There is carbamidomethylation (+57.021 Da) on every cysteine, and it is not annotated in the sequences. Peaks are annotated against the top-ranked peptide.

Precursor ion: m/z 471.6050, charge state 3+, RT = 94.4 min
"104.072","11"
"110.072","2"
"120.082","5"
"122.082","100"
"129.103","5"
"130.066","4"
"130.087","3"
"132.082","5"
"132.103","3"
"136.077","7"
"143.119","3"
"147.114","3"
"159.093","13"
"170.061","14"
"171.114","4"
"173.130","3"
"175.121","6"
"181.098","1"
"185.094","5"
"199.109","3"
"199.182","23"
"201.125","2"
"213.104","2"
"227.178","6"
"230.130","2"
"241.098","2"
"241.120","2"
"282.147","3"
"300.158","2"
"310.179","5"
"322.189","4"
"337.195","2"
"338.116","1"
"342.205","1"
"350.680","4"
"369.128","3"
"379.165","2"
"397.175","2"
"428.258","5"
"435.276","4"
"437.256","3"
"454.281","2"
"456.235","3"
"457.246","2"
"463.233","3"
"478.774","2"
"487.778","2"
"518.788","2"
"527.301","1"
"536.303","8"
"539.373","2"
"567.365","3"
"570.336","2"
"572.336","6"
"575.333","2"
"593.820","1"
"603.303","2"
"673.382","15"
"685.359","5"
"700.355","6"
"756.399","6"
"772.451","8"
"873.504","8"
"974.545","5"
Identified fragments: y(1) at 175.121; y(2) at 322.189; y(3) at 435.276; y(4) at 572.336; y(5) at 673.382; y(5)(2+) at 337.195; y(6) at 772.451; y(7) at 873.504; y(7)(2+) at 437.256; y(8) at 974.545; y(8)(2+) at 487.778; y(9)(2+) at 536.303; y(10)(2+) at 593.820; b(2) at 227.178; b(3) at 342.205; y(8)-18(2+) at 478.774; y(9)-18(2+) at 527.301; a(2) at 199.182; internal-PTT-18 at 282.147; internal-PTT at 300.158; imm(H) at 110.072; imm(F) at 120.082
Hits:
1. LLDPTTVTHIFR 0.99
Mods: none; Elemental formula: C65H105N17O18; Calculated mass: 1411.7823 Da; Error: +7.6 ppm; Intensity explained: 31%; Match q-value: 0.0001; Residues whose order the peaks leave open: none

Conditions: Organisms in this study: Ixodes scapularis and Oryctolagus cuniculus. Conditions of this sample: extract: urea protein extract, trypsin digest. The peptides come from proteins digested with trypsin. MS used: Q Exactive HF.